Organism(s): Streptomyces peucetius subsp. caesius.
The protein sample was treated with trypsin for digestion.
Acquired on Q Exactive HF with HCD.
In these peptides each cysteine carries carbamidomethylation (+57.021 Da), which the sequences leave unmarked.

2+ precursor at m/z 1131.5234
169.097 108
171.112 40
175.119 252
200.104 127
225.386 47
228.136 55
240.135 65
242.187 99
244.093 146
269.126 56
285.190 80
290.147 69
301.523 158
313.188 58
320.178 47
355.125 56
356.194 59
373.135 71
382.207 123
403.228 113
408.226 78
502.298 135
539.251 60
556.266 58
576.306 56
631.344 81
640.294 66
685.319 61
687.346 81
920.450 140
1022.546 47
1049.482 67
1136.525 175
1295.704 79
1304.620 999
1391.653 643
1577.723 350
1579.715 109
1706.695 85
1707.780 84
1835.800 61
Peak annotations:
ion	m/z
y1	175.119
y2	290.147
y3	403.228
y4	502.298
y5	631.344
y8	920.450
y9	1049.482
y10	1136.525
y12	1304.620
y13	1391.653
y14	1577.723
y16	1835.800
b3	200.104
b4	313.188
b6	556.266
b7	685.319
b6-NH3	539.251
a4	285.190
int(PA)	169.097
int(GL)	171.112
int(LN)	228.136
int(NE)	244.093
int(NEE-H2O)	355.125
int(AGLN)	356.194
int(NEE)	373.135
Candidate: AAGLNEEWSPASESMAEVLDR
Estimated confidence: 0.99
PTMs: none | Calculated mass: 2261.0270 Da | Cleavages seen: 15 of 20